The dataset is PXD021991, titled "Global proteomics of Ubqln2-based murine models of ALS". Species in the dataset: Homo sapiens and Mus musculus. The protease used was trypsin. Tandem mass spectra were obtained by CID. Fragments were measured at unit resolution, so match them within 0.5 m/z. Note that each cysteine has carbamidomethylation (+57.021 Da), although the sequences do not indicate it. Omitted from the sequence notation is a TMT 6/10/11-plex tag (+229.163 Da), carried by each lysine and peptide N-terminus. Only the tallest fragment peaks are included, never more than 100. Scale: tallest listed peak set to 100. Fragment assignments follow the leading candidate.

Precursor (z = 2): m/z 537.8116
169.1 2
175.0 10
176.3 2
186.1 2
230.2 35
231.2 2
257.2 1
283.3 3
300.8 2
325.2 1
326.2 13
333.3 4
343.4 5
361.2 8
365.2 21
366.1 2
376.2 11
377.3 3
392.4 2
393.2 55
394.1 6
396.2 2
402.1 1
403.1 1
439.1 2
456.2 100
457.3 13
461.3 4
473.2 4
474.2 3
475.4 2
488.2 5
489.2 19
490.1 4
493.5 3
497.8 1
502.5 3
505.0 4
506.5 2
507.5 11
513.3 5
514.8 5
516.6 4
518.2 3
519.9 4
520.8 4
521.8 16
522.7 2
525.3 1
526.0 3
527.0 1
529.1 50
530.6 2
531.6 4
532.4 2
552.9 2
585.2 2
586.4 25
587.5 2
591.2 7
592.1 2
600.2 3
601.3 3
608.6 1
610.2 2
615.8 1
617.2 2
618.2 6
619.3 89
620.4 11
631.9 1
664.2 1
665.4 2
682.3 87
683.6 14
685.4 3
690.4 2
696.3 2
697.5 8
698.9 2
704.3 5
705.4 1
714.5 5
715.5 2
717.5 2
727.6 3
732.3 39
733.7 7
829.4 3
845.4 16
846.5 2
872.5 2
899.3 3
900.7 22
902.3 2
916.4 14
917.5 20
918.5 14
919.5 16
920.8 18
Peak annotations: y1 +R at 175.0 | y4 +LPA at 456.2 | y6 +PE at 682.3 | b1 +Y at 393.2 | b3 +PE at 619.3 | b4 +L at 732.3 | b5 +P at 829.4 | y3-NH3 at 326.2 | y6-NH3 at 665.4 | a1 at 365.2 | a3 at 591.2 | a4 at 704.3 | a6 at 872.5 | precursor-H2O²⁺ at 529.1 | b1 iso1 at 394.1 | y4 iso1 at 457.3 | b3 iso1 at 620.4
Rank 1: YPELPAR
Estimated confidence: firm
Next best: nothing close
PTMs: only the fixed ones
Precursor error: +1.3 ppm
Bond coverage: 5 of 6
Neutral mass: 1073.609 Da
Stretches of unproven order: P2-E3